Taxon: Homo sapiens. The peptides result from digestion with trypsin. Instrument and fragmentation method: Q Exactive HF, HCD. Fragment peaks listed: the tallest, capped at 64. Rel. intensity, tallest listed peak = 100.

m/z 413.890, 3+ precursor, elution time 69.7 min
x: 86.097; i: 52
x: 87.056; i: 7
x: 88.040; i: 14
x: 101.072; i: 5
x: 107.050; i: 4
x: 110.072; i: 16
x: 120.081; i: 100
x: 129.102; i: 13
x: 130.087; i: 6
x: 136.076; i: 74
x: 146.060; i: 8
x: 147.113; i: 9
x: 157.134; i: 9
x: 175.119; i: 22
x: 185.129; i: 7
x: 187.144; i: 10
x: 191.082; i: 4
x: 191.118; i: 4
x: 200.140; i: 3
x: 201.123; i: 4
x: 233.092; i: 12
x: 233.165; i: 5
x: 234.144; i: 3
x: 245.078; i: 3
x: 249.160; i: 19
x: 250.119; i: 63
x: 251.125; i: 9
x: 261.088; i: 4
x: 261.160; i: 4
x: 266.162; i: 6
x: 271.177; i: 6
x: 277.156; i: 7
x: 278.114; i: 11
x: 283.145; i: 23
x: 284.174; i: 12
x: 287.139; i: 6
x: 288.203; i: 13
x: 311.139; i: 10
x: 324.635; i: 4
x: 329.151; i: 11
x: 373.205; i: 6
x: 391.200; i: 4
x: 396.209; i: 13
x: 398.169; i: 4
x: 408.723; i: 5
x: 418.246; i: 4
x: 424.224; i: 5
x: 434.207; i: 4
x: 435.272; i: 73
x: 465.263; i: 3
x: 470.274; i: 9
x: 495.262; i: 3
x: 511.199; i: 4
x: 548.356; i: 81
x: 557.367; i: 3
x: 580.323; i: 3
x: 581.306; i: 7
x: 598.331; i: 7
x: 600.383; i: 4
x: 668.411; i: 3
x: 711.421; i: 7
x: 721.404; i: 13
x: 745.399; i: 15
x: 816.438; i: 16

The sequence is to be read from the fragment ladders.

The precursor sits at m/z 413.890 with charge 3+, so the neutral mass is 1238.648 Da.

Beginning at water plus a proton (19.018), read the y ions from the C-terminus:
y1 147.113: +128.095 = K
y2 284.174: +137.061 = H
y4 470.274: +186.100 = a mass that would fit S + V
y5 598.331: +128.057 = Q
y6 745.399: +147.068 = F
y7 816.438: +71.039 = A
Subtract the last y ion from the whole peptide (MH+): 423.22 = a stretch of undetermined residues

b ions read from the N-terminal end; the starting point is a proton (1.007):
b2 311.139: +310.132 = a mass that would fit F + Y
b3 424.224: +113.085 = L/I
b4 495.262: +71.038 = A

So far the sequence reads <gap 310.132>LAFQ<gap 186.100>HK, with masses in place of the unread parts. Any L could be I.

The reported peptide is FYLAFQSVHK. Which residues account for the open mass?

310.132: FY, 310.132 by calculation
186.100: SV, 186.100 by calculation
The peptide's calculated mass is 1238.645 Da.

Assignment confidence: firm
Fragment ions: 147.113 (y1) | 284.174 (y2) | 470.274 (y4) | 598.331 (y5) | 745.399 (y6) | 373.205 (y6++) | 816.438 (y7) | 408.723 (y7++) | 465.263 (y8++) | 311.139 (b2) | 424.224 (b3) | 495.262 (b4) | 129.102 (y1-H2O) | 130.087 (y1-NH3) | 266.162 (y2-H2O) | 580.323 (y5-H2O) | 581.306 (y5-NH3) | 283.145 (a2) | 157.134 (LA-CO internal) | 185.129 (LA internal) | 249.160 (YL-CO internal) | 277.156 (YL internal) | 434.207 (AFQS internal) | 86.097 (immonium L/I) | 101.072 (immonium Q) | 110.072 (immonium H) | 120.081 (immonium F) | 136.076 (immonium Y)